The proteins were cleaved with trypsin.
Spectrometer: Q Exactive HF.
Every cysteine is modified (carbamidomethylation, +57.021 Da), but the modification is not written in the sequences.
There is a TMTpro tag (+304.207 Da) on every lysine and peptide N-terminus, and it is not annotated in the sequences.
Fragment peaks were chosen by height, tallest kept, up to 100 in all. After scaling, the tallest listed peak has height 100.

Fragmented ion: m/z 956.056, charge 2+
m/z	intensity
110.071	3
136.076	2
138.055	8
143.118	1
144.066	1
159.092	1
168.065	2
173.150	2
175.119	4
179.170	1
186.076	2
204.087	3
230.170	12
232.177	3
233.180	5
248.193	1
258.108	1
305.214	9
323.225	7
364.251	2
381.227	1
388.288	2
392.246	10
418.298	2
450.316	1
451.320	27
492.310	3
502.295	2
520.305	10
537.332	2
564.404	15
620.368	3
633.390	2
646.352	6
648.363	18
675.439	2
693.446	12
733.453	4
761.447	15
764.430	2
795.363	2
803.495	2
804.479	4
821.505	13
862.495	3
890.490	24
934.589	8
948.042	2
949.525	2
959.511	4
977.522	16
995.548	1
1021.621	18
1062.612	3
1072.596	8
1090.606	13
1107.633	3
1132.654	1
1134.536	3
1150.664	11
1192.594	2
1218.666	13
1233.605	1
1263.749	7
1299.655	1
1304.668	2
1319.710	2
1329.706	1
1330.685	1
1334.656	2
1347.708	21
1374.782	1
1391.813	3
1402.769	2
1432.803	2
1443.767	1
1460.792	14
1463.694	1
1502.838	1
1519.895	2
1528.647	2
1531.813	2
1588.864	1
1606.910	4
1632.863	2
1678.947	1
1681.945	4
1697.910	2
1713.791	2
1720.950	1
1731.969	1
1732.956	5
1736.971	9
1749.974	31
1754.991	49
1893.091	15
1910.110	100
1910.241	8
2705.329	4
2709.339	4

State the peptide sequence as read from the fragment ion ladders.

Precursor neutral mass is 1910.097 Da (m/z 956.056, charge state 2+).

y ladder (C-terminus first), start = water + proton (19.018):
y1 451.320: +432.302 = K(+304.21)
y2 564.404: +113.084 = L/I
y3 693.446: +129.042 = E
y4 821.505: +128.059 = Q
y5 934.589: +113.084 = L/I
y6 1021.621: +87.032 = S
y7 1150.664: +129.043 = E
y8 1263.749: +113.085 = L/I
y9 1391.813: +128.064 = Q
Gap from the last y ion to MH+: 519.29 = tentatively N + T, or Q + S, after taking off the terminal +304.21, order unknown

b series, N-terminal residue first, counted from a proton (1.007):
b1 392.246: +391.239 = S with the terminal +304.21
b2 520.305: +128.059 = Q
b3 648.363: +128.058 = Q
b4 761.447: +113.084 = L/I
b5 890.490: +129.043 = E
b6 977.522: +87.032 = S
b7 1090.606: +113.084 = L/I
b8 1218.666: +128.060 = Q
b9 1347.708: +129.042 = E
b10 1460.792: +113.084 = L/I
MH+ minus water minus the last b ion: 432.30 = K(+304.21)

The spectrum is assigned to SQQLESLQEIK, calculated mass 1910.097 Da. Caveat: nothing in these steps tells L from I.

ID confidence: 99%
Assigned peaks: 258.11 internal QE | 305.21 whole tag | 364.25 a1 | 392.25 b1 | 451.32 y1 | 492.31 a2 | 502.30 b2-H2O | 520.31 b2 | 564.40 y2 | 620.37 a3 | 648.36 b3 | 675.44 y3-H2O | 693.45 y3 | 733.45 a4 | 761.45 b4 | 803.50 y4-H2O | 804.48 y4-NH3 | 821.51 y4 | 862.50 a5 | 890.49 b5 | 934.59 y5 | 949.53 a6 | 959.51 b6-H2O | 977.52 b6 | 1021.62 y6 | 1062.61 a7 | 1072.60 b7-H2O | 1090.61 b7 | 1132.65 y7-H2O | 1150.66 y7 | 1218.67 b8 | 1263.75 y8 | 1319.71 a9 | 1329.71 b9-H2O | 1330.69 b9-NH3 | 1347.71 b9 | 1374.78 y9-NH3 | 1391.81 y9 | 1432.80 a10 | 1443.77 b10-NH3 | 1460.79 b10 | 1502.84 y10-NH3